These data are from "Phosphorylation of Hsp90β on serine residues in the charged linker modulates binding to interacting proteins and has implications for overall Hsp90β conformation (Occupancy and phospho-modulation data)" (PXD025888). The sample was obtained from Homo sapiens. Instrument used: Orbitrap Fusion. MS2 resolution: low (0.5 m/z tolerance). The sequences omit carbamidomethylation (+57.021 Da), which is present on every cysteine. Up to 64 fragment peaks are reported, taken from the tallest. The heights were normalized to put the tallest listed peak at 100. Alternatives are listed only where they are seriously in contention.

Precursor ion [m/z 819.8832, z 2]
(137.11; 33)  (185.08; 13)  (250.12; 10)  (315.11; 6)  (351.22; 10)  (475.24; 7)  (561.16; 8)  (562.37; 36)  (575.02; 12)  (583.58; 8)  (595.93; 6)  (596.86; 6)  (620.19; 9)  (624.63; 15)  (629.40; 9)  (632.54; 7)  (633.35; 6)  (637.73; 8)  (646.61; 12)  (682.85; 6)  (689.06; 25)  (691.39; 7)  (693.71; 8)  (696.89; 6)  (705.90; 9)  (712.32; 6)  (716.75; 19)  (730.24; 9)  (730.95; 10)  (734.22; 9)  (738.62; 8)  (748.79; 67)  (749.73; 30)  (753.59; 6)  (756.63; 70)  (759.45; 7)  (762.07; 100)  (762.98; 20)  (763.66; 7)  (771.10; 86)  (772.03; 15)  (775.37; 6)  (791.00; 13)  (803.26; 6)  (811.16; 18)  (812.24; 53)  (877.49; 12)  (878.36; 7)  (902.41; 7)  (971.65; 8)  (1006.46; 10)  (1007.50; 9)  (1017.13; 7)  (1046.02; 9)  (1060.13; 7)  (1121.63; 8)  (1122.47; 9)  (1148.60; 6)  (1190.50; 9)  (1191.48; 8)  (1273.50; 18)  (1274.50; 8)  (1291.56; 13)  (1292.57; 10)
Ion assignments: 185.08 [y1], 562.37 [y5], 691.39 [y6], 748.79 [y7], 877.49 [y8], 1006.46 [y9], 1121.63 [y10], 561.16 [y10^2], 250.12 [b2], 351.22 [b3], 762.07 [b6], 1190.50 [y11-H3PO4], 595.93 [y11-H3PO4^2], 1291.56 [y12-H3PO4], 734.22 [a6], 771.10 [precursor-H3PO4^2], 811.16 [precursor-H2O^2], 749.73 [y7 iso1], 762.98 [b6 iso1], 878.36 [y8 iso1], 1191.48 [y11-H3PO4 iso1], 1292.57 [y12-H3PO4 iso1]
ID: K(+8.01)LTS(+79.97)DEEGEPSGK(+8.01)R(+10.01) - 98%
Elemental formula: C44[13C]18H106N11[15N]8O29P; Calculated mass: 1637.7508 Da; Precursor mass error: +0.6 ppm